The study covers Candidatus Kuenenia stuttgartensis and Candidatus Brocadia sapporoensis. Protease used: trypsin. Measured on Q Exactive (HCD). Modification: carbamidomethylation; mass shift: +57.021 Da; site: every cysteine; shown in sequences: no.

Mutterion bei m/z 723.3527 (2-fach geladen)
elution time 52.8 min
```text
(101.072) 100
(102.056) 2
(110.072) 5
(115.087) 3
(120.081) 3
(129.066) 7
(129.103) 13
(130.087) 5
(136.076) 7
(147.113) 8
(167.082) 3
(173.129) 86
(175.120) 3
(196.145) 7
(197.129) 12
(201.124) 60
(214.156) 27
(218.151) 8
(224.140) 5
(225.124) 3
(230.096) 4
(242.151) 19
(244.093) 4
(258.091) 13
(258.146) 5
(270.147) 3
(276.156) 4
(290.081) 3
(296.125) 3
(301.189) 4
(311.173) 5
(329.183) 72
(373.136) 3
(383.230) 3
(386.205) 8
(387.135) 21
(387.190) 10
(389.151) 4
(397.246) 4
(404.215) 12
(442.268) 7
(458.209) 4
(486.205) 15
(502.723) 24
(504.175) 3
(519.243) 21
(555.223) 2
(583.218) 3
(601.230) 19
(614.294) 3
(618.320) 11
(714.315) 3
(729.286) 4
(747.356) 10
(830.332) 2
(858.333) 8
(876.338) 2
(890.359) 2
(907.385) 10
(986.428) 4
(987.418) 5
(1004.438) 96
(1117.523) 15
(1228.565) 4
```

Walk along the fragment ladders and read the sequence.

Precursor at m/z 723.3527 and 2+, hence neutral mass 1444.691 Da.

y ions, from the C-terminus, starting at water plus a proton (19.018):
y1 147.113: +128.095 = K
y2 276.156: +129.043 = E
y3 404.215: +128.059 = Q
y4 519.243: +115.028 = D
y6 747.356: +228.113 = possibly D + L/I, or E + V, or M + P (order not shown)
y7 907.385: +160.029 = C(+57.02)
y8 1004.438: +97.053 = P
y9 1117.523: +113.085 = L/I
Subtracting the last y ion from MH+: 328.18 = a gap, not read here

b ions in order from the N-terminus, measured from a proton (1.007):
b2 201.124: +200.117 = possibly L/I + S, or T + V (order not shown)
b3 329.183: +128.059 = Q
b4 442.268: +113.085 = L/I

Putting the steps together: <gap 200.117>QLPC<gap 228.113>DQEK. This is not a full sequence. Each L may be isoleucine.

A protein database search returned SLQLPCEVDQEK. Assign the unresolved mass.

SL accounts for the 200.117 gap (calc. 200.116).
EV accounts for the 228.113 gap (calc. 228.111).
Total: 1444.687 Da calculated, 1444.691 Da from the precursor.

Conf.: 99%
Ions assigned: {"101.07": "immonium Q", "1004.44": "y8", "173.13": "a2", "329.18": "b3", "201.12": "b2", "214.16": "internal-LQ-CO", "502.72": "y8²⁺", "387.14": "internal-PCE", "519.24": "y4", "242.15": "internal-LQ", "601.23": "internal-PCEVD", "1117.52": "y9", "486.21": "internal-PCEV", "258.09": "internal-PC", "129.10": "y1-H2O", "404.22": "y3", "907.39": "y7", "747.36": "y6", "387.19": "y3-NH3", "386.21": "y3-H2O", "147.11": "y1", "442.27": "b4", "130.09": "y1-NH3", "311.17": "b3-H2O", "987.42": "y8-NH3", "258.15": "y2-H2O", "230.10": "internal-PC-CO", "276.16": "y2", "729.29": "internal-PCEVDQ", "986.43": "y8-H2O", "1228.57": "y10-NH3", "301.19": "a3", "389.15": "internal-CEV", "244.09": "internal-DQ", "614.29": "y10-H2O²⁺", "290.08": "internal-CE", "504.18": "internal-CEVD", "373.14": "internal-DQE", "102.06": "immonium E", "890.36": "y7-NH3"}